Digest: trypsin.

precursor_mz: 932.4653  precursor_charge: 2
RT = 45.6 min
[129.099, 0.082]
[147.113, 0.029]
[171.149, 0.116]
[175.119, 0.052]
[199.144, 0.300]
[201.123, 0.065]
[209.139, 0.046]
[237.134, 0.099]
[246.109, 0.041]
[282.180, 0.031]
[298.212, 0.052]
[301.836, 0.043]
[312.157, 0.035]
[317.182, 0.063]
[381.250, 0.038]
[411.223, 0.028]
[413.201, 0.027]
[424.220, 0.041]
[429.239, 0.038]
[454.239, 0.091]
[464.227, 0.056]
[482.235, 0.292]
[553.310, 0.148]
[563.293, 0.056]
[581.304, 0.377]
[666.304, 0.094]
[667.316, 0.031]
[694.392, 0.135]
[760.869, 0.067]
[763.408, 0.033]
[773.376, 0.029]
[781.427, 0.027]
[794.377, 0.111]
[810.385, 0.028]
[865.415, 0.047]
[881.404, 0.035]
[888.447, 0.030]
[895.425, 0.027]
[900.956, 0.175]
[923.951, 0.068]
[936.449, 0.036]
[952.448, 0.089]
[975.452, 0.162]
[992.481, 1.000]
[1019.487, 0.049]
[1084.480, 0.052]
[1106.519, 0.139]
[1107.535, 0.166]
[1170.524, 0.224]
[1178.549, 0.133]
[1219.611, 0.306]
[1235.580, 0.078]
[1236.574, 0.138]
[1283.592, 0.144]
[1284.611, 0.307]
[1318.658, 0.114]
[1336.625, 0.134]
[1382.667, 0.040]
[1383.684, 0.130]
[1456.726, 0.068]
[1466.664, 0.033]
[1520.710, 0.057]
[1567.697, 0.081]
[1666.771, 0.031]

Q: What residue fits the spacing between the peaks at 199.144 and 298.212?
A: The two peaks differ by 99.068; this matches valine (V), residue mass 99.068.

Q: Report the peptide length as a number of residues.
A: 17 amino acid residues.

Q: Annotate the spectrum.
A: y1 (147.11) | y3 (424.22) | y7 (794.38) | y8 (895.43) | y9 (992.48) | y10 (1178.55) | y11 (1235.58) | y12 (1336.63) | b2 (199.14) | b3 (298.21) | y9-NH3 (975.45) | b4-H2O (381.25) | a2 (171.15) | precursor-NH3++ (923.95)

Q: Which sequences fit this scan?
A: VVVTETGWPTQGNANYK (confident, 99%)
Probable co-eluting peptide: STGVHVLSM(ox)AASGSSGMLR (2+, m/z 932.45): y1 (175.12) | b3 (246.11) | b5 (482.24) | y5 (563.29) | b6 (581.30) | b7 (694.39) | y9 (865.42) | y10 (936.45) | y12 (1170.52) | y14 (1382.67)